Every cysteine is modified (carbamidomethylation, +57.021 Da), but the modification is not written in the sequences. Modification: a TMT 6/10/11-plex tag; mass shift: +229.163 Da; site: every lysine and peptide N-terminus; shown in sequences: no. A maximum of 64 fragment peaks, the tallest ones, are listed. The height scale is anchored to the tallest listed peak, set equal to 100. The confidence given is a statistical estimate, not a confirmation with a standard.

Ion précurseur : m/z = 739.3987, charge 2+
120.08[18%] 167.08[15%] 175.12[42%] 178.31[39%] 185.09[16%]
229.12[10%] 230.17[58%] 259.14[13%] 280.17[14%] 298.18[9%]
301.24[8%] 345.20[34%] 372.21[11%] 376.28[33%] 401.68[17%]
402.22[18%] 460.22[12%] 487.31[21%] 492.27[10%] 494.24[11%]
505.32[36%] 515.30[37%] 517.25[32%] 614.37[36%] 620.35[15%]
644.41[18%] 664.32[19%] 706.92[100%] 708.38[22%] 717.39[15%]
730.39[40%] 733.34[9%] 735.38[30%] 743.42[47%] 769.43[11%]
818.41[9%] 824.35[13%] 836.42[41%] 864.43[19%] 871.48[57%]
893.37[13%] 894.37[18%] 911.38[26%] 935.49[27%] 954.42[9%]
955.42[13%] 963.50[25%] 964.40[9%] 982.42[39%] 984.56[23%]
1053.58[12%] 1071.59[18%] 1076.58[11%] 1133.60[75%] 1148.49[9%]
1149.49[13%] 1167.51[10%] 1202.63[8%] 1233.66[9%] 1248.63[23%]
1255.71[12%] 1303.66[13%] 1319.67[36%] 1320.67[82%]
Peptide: DGLVEQISMTR
Estimated probability: 0.99
Mods: only the fixed ones
Calculated mass: 1476.7809 Da
Precursor error: +1.3 ppm
Share of listed intensity explained: 42%
Precursor neutral mass: 1476.783 Da
Residues whose order the peaks leave open: none
Fragment ions: y1+ (175.12), intact tag (230.17), y2-NH3+ (259.14), b1+ (345.20), b2+ (402.22), int QISM (460.22), a3+ (487.31), y4+ (494.24), b3+ (515.30), b4+ (614.37), parent-H2O++ (730.39), y6+ (735.38), b5+ (743.42), y7+ (864.43), b6+ (871.48), y8+ (963.50), b7+ (984.56), b8-H2O+ (1053.58), b8+ (1071.59), y9+ (1076.58), y10+ (1133.60), b9+ (1202.63)

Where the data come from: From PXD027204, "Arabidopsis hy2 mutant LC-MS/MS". The sample material stems from Arabidopsis thaliana. Seedlings lysed in urea/SDS buffer, FASP digestion, TMT6 labelling, offline pre-fractionation on Ultimate 3000, nano-LC-MS/MS on Orbitrap Fusion Lumos with EASY-nLC; Proteome Discoverer 2.1 and Scaffold Q+. Sample conditions: strain: Col-4; material: seedlings; genotype: wild type; medium: half-strength Murashige and Skoog, 1% sucrose, agar; fraction: 5. The enzyme used for digestion was trypsin. Spectra were acquired by HCD fragmentation; the instrument was Orbitrap Fusion Lumos.